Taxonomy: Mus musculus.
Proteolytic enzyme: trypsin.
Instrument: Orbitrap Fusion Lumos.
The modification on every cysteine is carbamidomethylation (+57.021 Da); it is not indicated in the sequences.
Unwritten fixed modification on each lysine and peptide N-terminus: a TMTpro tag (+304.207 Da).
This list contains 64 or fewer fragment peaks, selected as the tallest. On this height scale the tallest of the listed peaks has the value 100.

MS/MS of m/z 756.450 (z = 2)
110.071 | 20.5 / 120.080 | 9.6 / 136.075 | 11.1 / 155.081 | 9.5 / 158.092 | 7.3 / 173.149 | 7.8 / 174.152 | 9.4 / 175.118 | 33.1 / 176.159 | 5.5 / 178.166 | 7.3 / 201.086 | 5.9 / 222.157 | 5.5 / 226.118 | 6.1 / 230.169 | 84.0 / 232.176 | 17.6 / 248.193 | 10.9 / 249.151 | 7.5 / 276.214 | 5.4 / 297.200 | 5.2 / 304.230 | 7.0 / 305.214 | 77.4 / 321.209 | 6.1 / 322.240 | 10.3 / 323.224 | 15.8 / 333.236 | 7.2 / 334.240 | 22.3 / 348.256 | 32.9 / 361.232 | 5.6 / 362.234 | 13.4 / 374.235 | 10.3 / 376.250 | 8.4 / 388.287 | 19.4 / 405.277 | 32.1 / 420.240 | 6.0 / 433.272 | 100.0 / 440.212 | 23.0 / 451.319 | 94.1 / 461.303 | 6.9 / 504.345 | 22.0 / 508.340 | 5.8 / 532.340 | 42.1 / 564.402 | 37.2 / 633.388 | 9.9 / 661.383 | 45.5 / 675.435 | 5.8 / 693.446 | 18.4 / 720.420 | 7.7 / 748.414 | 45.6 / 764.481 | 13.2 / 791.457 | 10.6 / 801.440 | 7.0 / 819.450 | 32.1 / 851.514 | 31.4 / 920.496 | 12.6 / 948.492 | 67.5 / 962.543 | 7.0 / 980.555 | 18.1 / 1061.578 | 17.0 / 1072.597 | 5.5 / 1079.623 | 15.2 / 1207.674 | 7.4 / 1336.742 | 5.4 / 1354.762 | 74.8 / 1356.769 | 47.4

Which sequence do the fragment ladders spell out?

Precursor m/z 756.450, charge 2+, neutral mass 1510.885 Da.

y ions, from the C-terminus, starting at water plus a proton (19.018):
y1 451.319: +432.301 = K(+304.21)
y2 564.402: +113.083 = L/I
y3 693.446: +129.044 = E
y4 764.481: +71.035 = A
y5 851.514: +87.033 = S
y6 980.555: +129.041 = E
y7 1079.623: +99.068 = V
From: last y ion; to: whole peptide (MH+); difference: 432.27 = Q with the terminal +304.21

Take a proton (1.007) as the start and read the b series from the N-terminus:
b1 433.272: +432.265 = Q with the terminal +304.21
b2 532.340: +99.068 = V
b3 661.383: +129.043 = E
b4 748.414: +87.031 = S
b5 819.450: +71.036 = A
b6 948.492: +129.042 = E
b7 1061.578: +113.086 = L/I
Delta (MH+ - H2O - last b): 432.30 = K(+304.21)

The matching peptide is QVESAELK; 1510.885 Da is its calculated mass. The ladders do not distinguish L from I.

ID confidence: 0.99
Peak annotations:
mz,ion
201.09,int AE
305.21,tag ion
374.24,y4-NH3 2+
405.28,a1
433.27,b1
451.32,y1
504.35,a2
532.34,b2
564.40,y2
633.39,a3
661.38,b3
675.44,y3-H2O
693.45,y3
720.42,a4
748.41,b4
764.48,y4
791.46,a5
801.44,b5-H2O
819.45,b5
851.51,y5
920.50,a6
948.49,b6
962.54,y6-H2O
980.56,y6
1061.58,b7
1079.62,y7